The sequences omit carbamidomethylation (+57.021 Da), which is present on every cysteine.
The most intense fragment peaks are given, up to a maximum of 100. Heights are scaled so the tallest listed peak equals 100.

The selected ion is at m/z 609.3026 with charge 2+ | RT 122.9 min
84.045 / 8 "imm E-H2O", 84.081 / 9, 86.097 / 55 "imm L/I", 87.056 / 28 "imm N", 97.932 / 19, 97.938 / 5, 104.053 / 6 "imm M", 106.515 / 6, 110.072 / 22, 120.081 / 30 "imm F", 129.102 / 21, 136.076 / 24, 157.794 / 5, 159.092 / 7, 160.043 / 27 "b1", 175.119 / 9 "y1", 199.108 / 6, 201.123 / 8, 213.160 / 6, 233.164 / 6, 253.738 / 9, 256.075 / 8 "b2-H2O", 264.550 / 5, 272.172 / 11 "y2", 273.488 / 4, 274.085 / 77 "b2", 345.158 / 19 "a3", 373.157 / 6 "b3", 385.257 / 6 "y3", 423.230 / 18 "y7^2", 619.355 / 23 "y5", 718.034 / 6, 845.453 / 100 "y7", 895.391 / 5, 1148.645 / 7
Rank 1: [Formyl]-MNVPESFLPR (probable, 85%)
Intensity explained: 71%
Bond coverage: 7 of 9
Protein match: Vitellogenin (NEMVEDRAFT_v1g205229, A7S177)
Organism: Nematostella vectensis
Observed mass: 1216.591 Da
Order not shown by the fragments: P4-E5, S6-F7

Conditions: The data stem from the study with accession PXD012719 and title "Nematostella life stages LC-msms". This sample is of Nematostella vectensis origin. The protease used was trypsin. Spectra were recorded on Q Exactive using HCD fragmentation.